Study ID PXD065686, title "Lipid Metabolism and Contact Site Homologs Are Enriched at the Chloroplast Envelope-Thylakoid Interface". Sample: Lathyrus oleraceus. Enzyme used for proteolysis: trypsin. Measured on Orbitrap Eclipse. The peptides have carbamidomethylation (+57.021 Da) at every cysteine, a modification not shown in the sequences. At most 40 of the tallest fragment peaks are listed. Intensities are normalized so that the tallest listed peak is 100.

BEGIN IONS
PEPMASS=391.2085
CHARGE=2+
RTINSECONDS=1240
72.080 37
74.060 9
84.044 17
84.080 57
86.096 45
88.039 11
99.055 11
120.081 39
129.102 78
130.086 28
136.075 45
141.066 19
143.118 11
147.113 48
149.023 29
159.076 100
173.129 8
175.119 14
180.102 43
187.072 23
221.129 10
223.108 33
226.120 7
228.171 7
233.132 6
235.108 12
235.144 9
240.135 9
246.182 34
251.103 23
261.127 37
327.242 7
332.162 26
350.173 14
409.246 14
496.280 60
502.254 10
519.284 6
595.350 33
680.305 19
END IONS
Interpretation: DAVSYVK, probability 98%
Modifications: none; Chemical formula: C35H56N8O12; Calculated mass: 780.4018 Da; Precursor error: +0.9 ppm; Matched intensity: 64%; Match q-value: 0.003; From protein: Tic22-like family protein (KIW84_012783, A0A9D5BIU7); Organism: Pisum sativum; Neutral mass: 780.402 Da
Peak annotations:
a2 159.08
y1-H2O 129.10
y4 496.28
immonium K-NH3 84.08
y1 147.11
immonium Y 136.08
immonium V 72.08
y2 246.18
y5 595.35
internal SY-CO 223.11
y1-NH3 130.09
internal VSY-H2O 332.16
internal SY 251.10
b2 187.07
y3 409.25
internal VSY 350.17
a1 88.04
y2-H2O 228.17